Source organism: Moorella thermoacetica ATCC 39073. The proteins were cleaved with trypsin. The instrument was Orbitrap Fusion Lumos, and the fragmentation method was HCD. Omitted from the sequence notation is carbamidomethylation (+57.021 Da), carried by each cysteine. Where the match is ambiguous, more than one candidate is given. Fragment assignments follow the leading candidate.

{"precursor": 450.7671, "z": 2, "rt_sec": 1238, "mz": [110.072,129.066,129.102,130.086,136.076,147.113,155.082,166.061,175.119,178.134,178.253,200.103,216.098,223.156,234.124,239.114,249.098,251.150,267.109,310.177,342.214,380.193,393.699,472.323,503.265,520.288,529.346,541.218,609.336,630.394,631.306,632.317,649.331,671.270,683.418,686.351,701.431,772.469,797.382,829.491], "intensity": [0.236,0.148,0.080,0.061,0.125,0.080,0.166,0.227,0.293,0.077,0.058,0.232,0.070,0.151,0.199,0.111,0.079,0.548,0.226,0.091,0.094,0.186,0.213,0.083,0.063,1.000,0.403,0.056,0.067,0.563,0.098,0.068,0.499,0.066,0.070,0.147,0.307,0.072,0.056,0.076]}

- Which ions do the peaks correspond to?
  {"175.119": "y_1", "472.323": "y_4", "529.346": "y_5", "630.394": "y_6", "701.431": "y_7", "772.469": "y_8", "829.491": "y_9", "129.066": "b_2", "200.103": "b_3", "683.418": "y_7-H2O", "342.214": "y_7-H2O(2+)"}

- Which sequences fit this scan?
  AGAATGAIIR - 0.99

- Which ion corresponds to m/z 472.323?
  m/z 472.323 corresponds to y_4, i.e. the last 4 residues (AIIR), charge 1+.

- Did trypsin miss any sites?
  It has none.

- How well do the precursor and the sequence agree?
  m/z calculated: 450.7667. Resulting error: +0.9 ppm.